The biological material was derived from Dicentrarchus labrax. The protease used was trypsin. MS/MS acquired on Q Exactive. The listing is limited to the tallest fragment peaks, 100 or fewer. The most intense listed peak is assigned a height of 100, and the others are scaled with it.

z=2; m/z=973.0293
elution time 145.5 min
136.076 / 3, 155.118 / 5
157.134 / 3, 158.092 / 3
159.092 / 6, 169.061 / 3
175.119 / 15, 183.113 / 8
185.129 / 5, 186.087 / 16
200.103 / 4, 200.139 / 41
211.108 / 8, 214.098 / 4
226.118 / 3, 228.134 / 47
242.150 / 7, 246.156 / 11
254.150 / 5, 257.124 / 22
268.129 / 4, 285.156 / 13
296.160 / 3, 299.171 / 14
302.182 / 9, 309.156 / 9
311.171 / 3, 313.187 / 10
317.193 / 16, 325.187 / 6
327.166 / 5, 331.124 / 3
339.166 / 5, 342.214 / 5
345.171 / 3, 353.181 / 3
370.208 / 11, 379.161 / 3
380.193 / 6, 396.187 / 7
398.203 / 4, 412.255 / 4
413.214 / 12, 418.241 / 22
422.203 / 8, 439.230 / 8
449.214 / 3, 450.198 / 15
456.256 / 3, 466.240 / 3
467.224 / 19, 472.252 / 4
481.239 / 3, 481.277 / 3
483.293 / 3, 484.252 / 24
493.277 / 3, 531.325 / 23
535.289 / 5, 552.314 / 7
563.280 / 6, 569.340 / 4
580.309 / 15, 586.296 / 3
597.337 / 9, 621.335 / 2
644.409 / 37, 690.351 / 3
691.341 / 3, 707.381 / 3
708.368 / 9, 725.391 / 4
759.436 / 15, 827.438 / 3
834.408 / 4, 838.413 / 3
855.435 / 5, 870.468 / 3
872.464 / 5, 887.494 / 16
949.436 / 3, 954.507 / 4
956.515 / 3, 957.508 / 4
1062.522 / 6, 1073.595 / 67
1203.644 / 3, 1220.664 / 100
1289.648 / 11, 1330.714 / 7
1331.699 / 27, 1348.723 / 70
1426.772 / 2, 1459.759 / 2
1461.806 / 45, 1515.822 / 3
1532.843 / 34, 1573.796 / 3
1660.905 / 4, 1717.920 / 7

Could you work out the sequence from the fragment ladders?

The neutral mass calculated from the precursor m/z 973.0293 and charge 2+ is 1944.044 Da.

The y-ion series, read from the C-terminus, with a start of 19.018 (water plus a proton):
y1 175.119: +156.101 = R
y2 246.156: +71.037 = A
y3 317.193: +71.037 = A
y4 418.241: +101.048 = T
y5 531.325: +113.084 = L/I
y6 644.409: +113.084 = L/I
y7 759.436: +115.027 = D
y8 887.494: +128.058 = Q
y10 1073.595: +186.101 = possibly S + V (order not shown)
y11 1220.664: +147.069 = F
y12 1348.723: +128.059 = Q
y13 1461.806: +113.083 = L/I
y14 1532.843: +71.037 = A
y15 1660.905: +128.062 = Q
y16 1717.920: +57.015 = G
Taking the last y ion from MH+ leaves 227.13 = possibly A + R, or L/I + N, or Q + V (order not shown)

In the b series, reading runs from the N-terminus and begins at a proton (1.007):
b2 228.134: +227.127 = possibly A + R, or L/I + N, or Q + V (order not shown)
b3 285.156: +57.022 = G
b4 413.214: +128.058 = Q
b5 484.252: +71.038 = A
b6 597.337: +113.085 = L/I
b7 725.391: +128.054 = Q
b8 872.464: +147.073 = F

The steps fix [gap 227.127]GQALQF[gap 186.101]QDLLTAAR, where a mass stands for residues that they leave open. I and L are not distinguished.

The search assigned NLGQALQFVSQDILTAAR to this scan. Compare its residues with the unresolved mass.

- NL: calculated 227.127, observed 227.127
- VS: calculated 186.100, observed 186.101
The whole peptide comes to 1944.043 Da, against 1944.044 measured.

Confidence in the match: very high
Peaks accounted for: 175.119 -> y1; 246.156 -> y2; 317.193 -> y3; 418.241 -> y4; 531.325 -> y5; 644.409 -> y6; 759.436 -> y7; 887.494 -> y8; 1073.595 -> y10; 1220.664 -> y11; 1348.723 -> y12; 1461.806 -> y13; 1532.843 -> y14; 1660.905 -> y15; 1717.920 -> y16; 228.134 -> b2; 285.156 -> b3; 413.214 -> b4; 484.252 -> b5; 597.337 -> b6; 725.391 -> b7; 872.464 -> b8; 158.092 -> y1-NH3; 870.468 -> y8-NH3; 956.515 -> y9-H2O; 957.508 -> y9-NH3; 1203.644 -> y11-NH3; 1330.714 -> y12-H2O; 1331.699 -> y12-NH3; 1515.822 -> y14-NH3; 211.108 -> b2-NH3; 268.129 -> b3-NH3; 396.187 -> b4-NH3; 466.240 -> b5-H2O; 467.224 -> b5-NH3; 580.309 -> b6-NH3; 707.381 -> b7-H2O; 708.368 -> b7-NH3; 855.435 -> b8-NH3; 954.507 -> b9-NH3; 200.139 -> a2; 456.256 -> a5; 569.340 -> a6; 157.134 -> int. AL-CO; 185.129 -> int. AL; 186.087 -> int. GQ; 200.103 -> int. QA; 242.150 -> int. LQ; 257.124 -> int. GQA; 299.171 -> int. LGQ; 313.187 -> int. QAL; 331.124 -> int. SQD; 370.208 -> int. LGQA